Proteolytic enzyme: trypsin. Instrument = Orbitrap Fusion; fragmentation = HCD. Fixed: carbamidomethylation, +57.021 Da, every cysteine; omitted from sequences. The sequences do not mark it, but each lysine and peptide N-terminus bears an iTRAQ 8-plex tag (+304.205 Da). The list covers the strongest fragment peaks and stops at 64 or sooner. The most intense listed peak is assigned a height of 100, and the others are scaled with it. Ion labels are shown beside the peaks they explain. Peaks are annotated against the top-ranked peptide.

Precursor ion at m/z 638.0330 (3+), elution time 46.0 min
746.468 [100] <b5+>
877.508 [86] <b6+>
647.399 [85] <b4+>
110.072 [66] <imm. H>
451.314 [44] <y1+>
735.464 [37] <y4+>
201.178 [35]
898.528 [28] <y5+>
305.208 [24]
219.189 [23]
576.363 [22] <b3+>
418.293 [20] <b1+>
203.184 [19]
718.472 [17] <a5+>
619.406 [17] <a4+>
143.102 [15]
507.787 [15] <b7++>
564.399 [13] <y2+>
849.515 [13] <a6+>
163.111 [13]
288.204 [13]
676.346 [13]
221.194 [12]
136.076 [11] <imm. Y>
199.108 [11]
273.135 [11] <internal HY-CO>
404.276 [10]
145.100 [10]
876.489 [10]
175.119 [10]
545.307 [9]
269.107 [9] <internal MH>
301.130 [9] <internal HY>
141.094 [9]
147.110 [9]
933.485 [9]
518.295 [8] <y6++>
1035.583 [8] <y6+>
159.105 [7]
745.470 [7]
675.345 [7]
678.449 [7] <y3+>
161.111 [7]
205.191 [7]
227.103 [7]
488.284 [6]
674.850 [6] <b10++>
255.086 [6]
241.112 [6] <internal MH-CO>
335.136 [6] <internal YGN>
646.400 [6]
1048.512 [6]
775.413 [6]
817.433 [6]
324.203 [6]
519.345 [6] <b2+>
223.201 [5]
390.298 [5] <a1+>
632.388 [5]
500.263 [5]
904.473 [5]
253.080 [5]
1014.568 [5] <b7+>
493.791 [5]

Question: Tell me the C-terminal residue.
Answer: Lysine (K)

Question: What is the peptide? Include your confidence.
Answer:
* LTGAVMHYGNLK (confident, 99%)

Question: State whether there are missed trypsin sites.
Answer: Zero missed sites.

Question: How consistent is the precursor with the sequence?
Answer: The calculated m/z equals 638.0360; accordingly, the error equals -4.7 ppm.

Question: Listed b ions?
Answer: b1, b2, b3, b4, b5, b6, b7 and b10.

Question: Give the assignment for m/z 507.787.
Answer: m/z 507.787, ion b7++, the first 7 residues (LTGAVMH), charge 2+.